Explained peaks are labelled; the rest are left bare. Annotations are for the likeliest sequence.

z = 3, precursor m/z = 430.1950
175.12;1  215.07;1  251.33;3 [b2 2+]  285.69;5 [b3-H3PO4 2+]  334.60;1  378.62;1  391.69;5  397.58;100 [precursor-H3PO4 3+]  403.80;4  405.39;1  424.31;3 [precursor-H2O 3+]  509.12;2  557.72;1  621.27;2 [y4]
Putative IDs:
1) (+229.16)-RDS(+79.97)WMER, probability 99%
PTMs: a TMT 6/10/11-plex tag on the N-terminus and phosphorylation on S3
Theoretical neutral mass: 1287.5634 Da
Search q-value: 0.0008
Taxon: Mus musculus
Residues whose order the peaks leave open: R1-D2, W4-R7

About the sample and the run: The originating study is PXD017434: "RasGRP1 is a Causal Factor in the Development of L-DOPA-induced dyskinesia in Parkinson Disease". Origin (species): Mus musculus. Sample conditions: material: striatum; treatment: L-DOPA; extract: phosphopeptide enrichment (Fe-NTA). Proteins were proteolysed with trypsin. Spectra were recorded on Orbitrap Fusion using CID fragmentation. Fragments were measured at unit resolution, so match them within 0.5 m/z.